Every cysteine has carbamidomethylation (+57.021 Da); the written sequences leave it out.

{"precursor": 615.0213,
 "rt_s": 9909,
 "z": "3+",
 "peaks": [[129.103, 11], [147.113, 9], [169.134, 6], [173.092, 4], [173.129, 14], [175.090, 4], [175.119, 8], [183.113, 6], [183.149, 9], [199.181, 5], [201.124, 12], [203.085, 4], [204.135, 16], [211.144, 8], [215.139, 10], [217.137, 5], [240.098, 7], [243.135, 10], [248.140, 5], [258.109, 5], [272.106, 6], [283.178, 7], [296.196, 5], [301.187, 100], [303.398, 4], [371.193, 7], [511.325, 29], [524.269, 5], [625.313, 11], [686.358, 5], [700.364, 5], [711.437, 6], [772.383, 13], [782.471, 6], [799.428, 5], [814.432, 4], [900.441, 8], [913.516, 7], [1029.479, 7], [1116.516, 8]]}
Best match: LEQFVSILMASIPLPGK
Confidence in the match: 99%
Alternative assignments: -
Theoretical neutral mass: 1842.0325 Da | Mass error: +5.2 ppm | Intensity explained: 73% | Bond coverage: 9 of 16 | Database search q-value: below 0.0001 | Source protein: Purine nucleoside phosphorylase (PNP, A0ABI7XWD4) | Residues: 285-301 | Taxon: Felis catus
Marked peaks: {"y1": 147.113, "y2": 204.135, "y3": 301.187, "y5": 511.325, "y7": 711.437, "y8": 782.471, "y9": 913.516, "b2": 243.135, "b3": 371.193, "y1-H2O": 129.103, "y3-H2O": 283.178, "b6-H2O": 686.358, "b7-H2O": 799.428, "a2": 215.139, "int SI-CO": 173.129, "int MA-CO": 175.090, "int SI-H2O": 183.113, "int IP-CO": 183.149, "int SI": 201.124, "int MA": 203.085, "int IP": 211.144, "int EQ-H2O": 240.098, "int EQ": 258.109}

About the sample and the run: Taxon: Felis catus. Experimental condition: material: brain tissue; health: healthy. Cleaved with trypsin. Precursors were fragmented using HCD; instrument: Q Exactive HF.